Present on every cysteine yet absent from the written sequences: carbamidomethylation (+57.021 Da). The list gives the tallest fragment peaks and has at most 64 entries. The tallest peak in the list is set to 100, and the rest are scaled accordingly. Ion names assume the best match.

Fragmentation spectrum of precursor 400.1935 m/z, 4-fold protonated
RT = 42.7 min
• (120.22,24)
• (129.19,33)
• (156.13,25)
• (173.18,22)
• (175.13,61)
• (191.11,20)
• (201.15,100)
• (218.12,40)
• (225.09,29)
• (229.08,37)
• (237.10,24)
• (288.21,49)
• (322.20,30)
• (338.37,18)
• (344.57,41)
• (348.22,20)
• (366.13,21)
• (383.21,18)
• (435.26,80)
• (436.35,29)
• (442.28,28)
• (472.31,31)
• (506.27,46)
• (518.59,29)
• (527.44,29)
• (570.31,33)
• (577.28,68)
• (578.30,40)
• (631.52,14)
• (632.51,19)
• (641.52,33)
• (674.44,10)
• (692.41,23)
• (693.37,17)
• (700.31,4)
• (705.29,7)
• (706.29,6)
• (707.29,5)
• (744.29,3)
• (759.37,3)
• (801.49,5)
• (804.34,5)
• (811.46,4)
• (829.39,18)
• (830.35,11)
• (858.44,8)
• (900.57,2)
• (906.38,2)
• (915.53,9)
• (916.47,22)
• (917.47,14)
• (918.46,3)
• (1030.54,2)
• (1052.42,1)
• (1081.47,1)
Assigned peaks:
y1 175.13
y2 288.21
y3 435.26
y4 506.27
y5 577.28
y6 692.41
y7 829.39
y8 916.47
y9(2+) 527.44
y11(2+) 641.52
b8 906.38
y6-18 674.44
y7-18 811.46
y11-18(2+) 632.51
b2 or y3(2+) 218.12
F immonium 120.22
y3 13C 436.35
y7 13C 830.35
y8 13C 917.47
Ranking:
* GCVEVHSHN(deam)AAFIR	fairly confident
Chemical formula: C68H104N22O21S
Monoisotopic mass: 1596.7467 Da
Explained intensity: 46%
Residues whose order the peaks leave open: G1-V3, E4-V5

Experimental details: The sample was sourced from Danio rerio. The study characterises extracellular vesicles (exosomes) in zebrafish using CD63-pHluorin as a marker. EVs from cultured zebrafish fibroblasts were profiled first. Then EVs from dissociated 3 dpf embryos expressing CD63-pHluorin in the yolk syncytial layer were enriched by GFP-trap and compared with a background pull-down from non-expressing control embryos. Experimental condition: material: extracellular vesicles. The protein sample was treated with trypsin for digestion. Instrument = LTQ Orbitrap; fragmentation = HCD. Low-resolution MS/MS; allow 0.5 m/z on fragment masses.